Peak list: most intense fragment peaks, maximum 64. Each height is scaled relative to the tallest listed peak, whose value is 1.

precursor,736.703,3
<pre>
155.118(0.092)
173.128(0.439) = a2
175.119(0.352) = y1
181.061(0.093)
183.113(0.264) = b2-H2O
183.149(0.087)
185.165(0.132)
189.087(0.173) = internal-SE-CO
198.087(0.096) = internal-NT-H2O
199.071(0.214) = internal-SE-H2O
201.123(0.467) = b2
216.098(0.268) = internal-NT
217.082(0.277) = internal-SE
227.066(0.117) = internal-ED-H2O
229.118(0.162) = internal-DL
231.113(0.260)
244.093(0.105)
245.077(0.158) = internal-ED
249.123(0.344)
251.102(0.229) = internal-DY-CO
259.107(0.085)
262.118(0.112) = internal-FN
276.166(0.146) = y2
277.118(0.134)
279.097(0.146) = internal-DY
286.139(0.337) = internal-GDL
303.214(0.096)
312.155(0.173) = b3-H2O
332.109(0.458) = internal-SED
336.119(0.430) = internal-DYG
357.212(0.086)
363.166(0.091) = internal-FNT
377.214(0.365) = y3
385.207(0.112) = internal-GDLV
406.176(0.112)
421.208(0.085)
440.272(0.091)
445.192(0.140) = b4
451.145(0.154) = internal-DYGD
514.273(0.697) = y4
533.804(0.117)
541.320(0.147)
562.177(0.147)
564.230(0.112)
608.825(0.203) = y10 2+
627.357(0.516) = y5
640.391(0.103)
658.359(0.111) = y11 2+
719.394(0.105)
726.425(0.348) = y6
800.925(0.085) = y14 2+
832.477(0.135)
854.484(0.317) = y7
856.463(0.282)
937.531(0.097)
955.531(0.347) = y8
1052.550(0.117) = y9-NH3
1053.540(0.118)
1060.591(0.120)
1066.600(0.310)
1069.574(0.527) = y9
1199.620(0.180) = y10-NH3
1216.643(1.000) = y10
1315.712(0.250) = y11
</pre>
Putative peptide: LSEDYGDLVFNTQVIHTTR - 0.99
Modifications: none | Elemental formula: C97H150N26O33 | Backbone bonds with an ion: 14 of 18 | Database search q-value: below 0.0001 | Protein: ParA chromosome partitioning protein (VSAL_I0058, B6EP07) | Residues: 208-226 | Taxon: Aliivibrio salmonicida | Observed mass: 2207.087 Da

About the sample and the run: The biological source of the sample is Aliivibrio salmonicida LFI1238. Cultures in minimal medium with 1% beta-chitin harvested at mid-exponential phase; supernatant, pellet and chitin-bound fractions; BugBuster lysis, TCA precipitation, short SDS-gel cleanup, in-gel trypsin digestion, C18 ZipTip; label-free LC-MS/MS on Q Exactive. Conditions of this sample: strain: LFI1238; medium: minimal medium with 1% beta-chitin as sole carbon source; time: mid-exponential phase. The digestion used trypsin. The instrument was Q Exactive, and the fragmentation method was HCD.